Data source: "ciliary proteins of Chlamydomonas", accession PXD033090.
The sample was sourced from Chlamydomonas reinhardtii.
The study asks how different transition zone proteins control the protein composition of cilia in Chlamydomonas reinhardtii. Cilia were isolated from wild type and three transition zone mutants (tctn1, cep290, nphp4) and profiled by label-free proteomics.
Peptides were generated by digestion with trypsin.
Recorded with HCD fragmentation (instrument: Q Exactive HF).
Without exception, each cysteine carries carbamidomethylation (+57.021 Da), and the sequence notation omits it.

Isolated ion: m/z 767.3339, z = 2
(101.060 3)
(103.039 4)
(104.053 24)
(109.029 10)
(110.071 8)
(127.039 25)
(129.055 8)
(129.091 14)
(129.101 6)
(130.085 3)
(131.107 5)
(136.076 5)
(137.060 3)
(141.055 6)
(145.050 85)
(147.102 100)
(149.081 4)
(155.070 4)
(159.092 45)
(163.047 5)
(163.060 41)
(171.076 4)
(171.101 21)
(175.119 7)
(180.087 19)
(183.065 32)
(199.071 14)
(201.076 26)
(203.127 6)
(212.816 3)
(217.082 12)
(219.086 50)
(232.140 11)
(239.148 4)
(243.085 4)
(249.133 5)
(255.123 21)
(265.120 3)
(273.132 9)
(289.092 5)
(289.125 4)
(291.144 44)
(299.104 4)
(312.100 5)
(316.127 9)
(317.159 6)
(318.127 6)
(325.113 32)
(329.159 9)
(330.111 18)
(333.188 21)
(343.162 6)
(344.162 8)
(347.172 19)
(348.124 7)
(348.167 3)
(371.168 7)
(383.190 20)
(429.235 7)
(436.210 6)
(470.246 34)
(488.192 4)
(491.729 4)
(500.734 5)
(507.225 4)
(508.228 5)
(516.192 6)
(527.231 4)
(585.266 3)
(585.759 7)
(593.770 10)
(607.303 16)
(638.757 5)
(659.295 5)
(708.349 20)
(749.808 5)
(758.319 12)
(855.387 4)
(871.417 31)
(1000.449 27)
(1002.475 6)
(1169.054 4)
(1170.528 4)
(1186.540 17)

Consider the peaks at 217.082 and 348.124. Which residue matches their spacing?
The gap equals 131.042 and corresponds to methionine (M), which has a residue mass of 131.040.

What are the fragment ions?
175.119,y1 +R
232.140,y2 +G
333.188,y3 +T
470.246,y4 +H
607.303,y5 +H
708.349,y6 +T
871.417,y7 +Y
436.210,y7^2
1000.449,y8 +E
500.734,y8^2
1186.540,y9 +W
593.770,y9^2
659.295,y10^2 +M
217.082,b2 +ES
348.124,b3 +M
491.729,y8-18^2
585.266,y9-17^2
199.071,b2-18
330.111,b3-18
516.192,b4-18
758.319,prec-18^2
104.053,imm. M
110.071,imm. H
136.076,imm. Y
159.092,imm. W

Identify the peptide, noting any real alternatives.
ESMWEYTHHTGR
Match probability: 99%

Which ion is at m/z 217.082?
The peak at m/z 217.082 is the ion b2, which here means the first 2 residues (ES), charge 1+.

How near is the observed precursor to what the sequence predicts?
m/z calculated: 767.3306. Resulting error: +4.3 ppm.

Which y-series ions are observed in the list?
y1, y2, y3, y4, y5, y6, y7, y8, y9 and y10.